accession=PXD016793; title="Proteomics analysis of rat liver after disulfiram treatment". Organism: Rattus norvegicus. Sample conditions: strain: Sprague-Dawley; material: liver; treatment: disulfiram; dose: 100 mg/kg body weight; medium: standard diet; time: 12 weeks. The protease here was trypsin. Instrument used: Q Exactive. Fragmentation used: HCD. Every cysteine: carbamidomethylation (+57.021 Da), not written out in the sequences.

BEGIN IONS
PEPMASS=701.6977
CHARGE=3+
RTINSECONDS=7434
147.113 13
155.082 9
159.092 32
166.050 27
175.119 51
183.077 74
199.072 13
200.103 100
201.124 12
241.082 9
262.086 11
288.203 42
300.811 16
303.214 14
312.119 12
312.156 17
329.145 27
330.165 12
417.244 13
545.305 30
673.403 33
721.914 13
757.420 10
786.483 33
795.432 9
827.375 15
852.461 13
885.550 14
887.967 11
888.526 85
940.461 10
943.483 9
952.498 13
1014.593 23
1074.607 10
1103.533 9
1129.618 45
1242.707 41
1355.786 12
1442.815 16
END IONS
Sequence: AQEANM(+15.99)SLLDEVLKQEIR
ID confidence: 0.99
Lower-ranked matches: none
PTMs: oxidation on M6
Calculated monoisotopic mass: 2102.0678 Da
Mass error: +1.7 ppm
Bonds covered: 16 of 17
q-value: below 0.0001
Source protein: Alpha-aminoadipic semialdehyde synthase, mitochondrial (Aass, A2VCW9)
Position in protein: 115-132
Organism: Rattus norvegicus
Neutral mass: 2102.071 Da
Fragment assignments:
  175.12 y1
  183.08 b2-NH3
  200.10 b2
  201.12 internal-SL
  262.09 internal-NM(+15.99)
  288.20 y2
  312.12 b3-NH3
  329.15 b3
  417.24 y3
  545.31 y4
  673.40 y5
  721.91 y12++
  786.48 y6
  795.43 y13++
  852.46 y14++
  885.55 y7
  887.97 y15++
  943.48 y16-H2O++
  952.50 y16++
  1014.59 y8
  1129.62 y9
  1242.71 y10
  1355.79 y11
  1442.82 y12